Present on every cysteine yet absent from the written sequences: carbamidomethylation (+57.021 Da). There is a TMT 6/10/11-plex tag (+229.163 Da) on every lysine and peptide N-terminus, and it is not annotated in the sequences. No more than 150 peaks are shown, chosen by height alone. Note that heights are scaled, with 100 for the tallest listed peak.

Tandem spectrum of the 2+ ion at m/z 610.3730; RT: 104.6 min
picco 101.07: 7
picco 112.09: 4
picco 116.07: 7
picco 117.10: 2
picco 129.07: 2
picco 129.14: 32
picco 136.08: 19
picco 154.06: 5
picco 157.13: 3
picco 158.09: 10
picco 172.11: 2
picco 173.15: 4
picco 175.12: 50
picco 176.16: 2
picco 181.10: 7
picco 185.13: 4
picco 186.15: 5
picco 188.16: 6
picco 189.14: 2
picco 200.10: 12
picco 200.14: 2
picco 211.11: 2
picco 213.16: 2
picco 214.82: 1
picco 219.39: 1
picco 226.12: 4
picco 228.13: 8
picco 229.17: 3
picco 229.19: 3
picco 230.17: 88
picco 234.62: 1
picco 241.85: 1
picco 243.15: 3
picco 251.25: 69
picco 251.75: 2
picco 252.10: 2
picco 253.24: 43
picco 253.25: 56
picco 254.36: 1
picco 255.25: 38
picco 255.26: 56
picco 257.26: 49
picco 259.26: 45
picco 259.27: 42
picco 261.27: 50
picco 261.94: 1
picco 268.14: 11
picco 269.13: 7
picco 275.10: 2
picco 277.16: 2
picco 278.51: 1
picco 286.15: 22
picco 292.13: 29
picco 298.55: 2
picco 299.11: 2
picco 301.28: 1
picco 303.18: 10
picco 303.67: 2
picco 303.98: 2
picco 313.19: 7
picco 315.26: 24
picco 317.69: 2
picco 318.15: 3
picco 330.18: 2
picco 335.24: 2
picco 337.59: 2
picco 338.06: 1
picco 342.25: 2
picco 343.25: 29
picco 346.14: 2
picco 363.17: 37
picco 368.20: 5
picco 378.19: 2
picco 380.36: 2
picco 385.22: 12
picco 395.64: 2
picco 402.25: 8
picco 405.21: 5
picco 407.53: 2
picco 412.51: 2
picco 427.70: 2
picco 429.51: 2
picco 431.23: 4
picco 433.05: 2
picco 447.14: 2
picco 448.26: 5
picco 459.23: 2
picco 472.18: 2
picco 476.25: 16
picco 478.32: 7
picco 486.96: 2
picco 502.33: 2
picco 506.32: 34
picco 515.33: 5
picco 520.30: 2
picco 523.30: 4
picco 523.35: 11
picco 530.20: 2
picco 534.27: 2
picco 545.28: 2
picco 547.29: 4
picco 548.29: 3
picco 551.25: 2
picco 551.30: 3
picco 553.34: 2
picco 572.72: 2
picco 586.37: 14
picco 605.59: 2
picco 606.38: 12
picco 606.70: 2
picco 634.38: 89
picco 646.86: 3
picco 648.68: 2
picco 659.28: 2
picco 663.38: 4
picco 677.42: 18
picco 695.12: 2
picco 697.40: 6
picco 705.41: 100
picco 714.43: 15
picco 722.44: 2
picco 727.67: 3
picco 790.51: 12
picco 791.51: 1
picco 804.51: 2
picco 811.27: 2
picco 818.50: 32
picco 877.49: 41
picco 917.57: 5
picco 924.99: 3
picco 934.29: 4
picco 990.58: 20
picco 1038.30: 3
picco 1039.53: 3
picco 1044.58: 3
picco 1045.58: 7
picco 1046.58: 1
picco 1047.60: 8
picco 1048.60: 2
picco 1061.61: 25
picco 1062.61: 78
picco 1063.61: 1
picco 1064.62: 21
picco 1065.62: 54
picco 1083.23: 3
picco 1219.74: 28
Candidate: LYQAIVQR (prob. 99%)
Elemental formula: C53[13C]4H95N14[15N]O14
Calculated mass: 1218.7287 Da
Backbone bonds with an ion: 7 of 7
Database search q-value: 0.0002
Protein's organism: Mytilus galloprovincialis
Residues whose order the peaks leave open: none
Annotated peaks: {"101.07": "Imm-Q", "112.09": "Imm-R-NH3", "129.14": "tag reporter", "136.08": "Imm-Y", "158.09": "y1-NH3", "175.12": "y1", "230.17": "whole tag", "286.15": "y2-NH3", "303.18": "y2", "313.19": "QAI internal", "315.26": "a1", "343.25": "b1", "363.17": "YQA internal", "385.22": "y3-NH3", "402.25": "y3", "476.25": "YQAI internal", "478.32": "a2", "506.32": "b2", "515.33": "y4", "586.37": "y5", "606.38": "a3", "634.38": "b3", "677.42": "a4", "697.40": "y6-NH3", "705.41": "b4", "714.43": "y6", "790.51": "a5", "791.51": "a5 M+1", "818.50": "b5", "877.49": "y7", "917.57": "b6", "1219.74": "precursor"}

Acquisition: Species: Mytilus galloprovincialis. Sample conditions: material: oocytes; multiplexed conditions: seawater control, DMSO 1.5 M, ethylene glycol 1.5 M, each cryoprotectant with flash freezing or monitored slow freezing; fraction: 6. Proteolysis: trypsin. Measurements were performed with LTQ Orbitrap Elite as the instrument.